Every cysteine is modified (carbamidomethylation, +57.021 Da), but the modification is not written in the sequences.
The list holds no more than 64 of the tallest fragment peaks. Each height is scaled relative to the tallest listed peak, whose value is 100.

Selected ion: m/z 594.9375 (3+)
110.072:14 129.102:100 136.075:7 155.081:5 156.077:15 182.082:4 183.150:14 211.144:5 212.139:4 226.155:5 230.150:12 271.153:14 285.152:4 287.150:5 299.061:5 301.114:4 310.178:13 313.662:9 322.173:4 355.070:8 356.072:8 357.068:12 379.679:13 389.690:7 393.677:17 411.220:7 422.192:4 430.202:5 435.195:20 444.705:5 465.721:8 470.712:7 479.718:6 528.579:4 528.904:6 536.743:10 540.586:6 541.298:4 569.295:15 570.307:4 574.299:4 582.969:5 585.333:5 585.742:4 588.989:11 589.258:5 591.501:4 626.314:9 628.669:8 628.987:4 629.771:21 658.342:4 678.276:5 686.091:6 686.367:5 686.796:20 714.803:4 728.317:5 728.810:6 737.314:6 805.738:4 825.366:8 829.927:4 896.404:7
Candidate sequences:
1. FRQHGCTANDANTKY [almost certain, 99%]
Mods: only the fixed ones | Calculated mass: 1781.7904 Da | Precursor mass error: +0.2 ppm | Bonds covered: 10 of 14 | Protein: ADP-ribosylation factor GTPase-activating protein 2 (ARFGAP2, Q8N6H7) | Taxon: Homo sapiens | Measured neutral mass: 1781.791 Da
Marked peaks:
- imm(H), 110.072
- imm(Y), 136.075
- y1, 182.082
- b4^2+, 285.152
- b2-17, 287.150
- int(AND), 301.114
- y2, 310.178
- b5^2+, 313.662
- b6^2+, 393.677
- y3, 411.220
- b7-18^2+, 435.195
- b8-18^2+, 470.712
- b8^2+, 479.718
- b9^2+, 536.743
- a4, 541.298
- b4, 569.295
- b10-17^2+, 585.742
- precursor-17^3+, 589.258
- b5, 626.314
- b11^2+, 629.771
- b12-17^2+, 678.276
- b12^2+, 686.796
- b13-18^2+, 728.317
- b13-17^2+, 728.810
- b13^2+, 737.314
- y7, 825.366
- y8, 896.404

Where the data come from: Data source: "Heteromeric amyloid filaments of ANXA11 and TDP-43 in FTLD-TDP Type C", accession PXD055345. Organism of origin: Homo sapiens. Digestion of the proteins employed chymotrypsin. Mass spectrometer: Q Exactive Plus. Fragmentation method: HCD.